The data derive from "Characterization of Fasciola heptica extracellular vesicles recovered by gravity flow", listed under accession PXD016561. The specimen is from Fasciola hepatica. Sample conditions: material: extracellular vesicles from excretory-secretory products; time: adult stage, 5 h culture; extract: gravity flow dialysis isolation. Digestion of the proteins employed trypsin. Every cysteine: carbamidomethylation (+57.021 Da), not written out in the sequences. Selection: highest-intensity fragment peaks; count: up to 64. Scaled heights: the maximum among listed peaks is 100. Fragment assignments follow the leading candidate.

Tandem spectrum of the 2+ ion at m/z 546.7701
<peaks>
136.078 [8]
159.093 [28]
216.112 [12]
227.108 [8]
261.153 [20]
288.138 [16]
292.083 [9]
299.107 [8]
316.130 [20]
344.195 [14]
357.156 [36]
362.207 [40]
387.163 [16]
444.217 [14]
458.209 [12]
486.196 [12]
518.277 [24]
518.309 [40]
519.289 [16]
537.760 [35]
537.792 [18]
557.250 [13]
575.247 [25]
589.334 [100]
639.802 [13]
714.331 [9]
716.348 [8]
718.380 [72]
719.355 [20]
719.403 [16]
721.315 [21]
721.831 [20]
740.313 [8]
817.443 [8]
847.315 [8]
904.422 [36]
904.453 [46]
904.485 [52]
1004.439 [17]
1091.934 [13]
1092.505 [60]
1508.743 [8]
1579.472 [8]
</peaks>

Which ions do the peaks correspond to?
m/z 159.09: imm W
m/z 261.15: y2+
m/z 288.14: int TW
m/z 316.13: int WE
m/z 344.20: y3-H2O+
m/z 357.16: b3-H2O+
m/z 362.21: y3+
m/z 444.22: y8-NH3++
m/z 486.20: b4-H2O+
m/z 537.76: precursor-H2O++
m/z 575.25: b5+
m/z 589.33: y6+
m/z 718.38: y7+
m/z 904.45: y8+

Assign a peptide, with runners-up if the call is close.
  STWEAGVTNK [0.99]

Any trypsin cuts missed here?
No, none.

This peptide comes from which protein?
Tetraspanin-1 (D915_004124, A0A4E0RTX9), residues 123 to 132.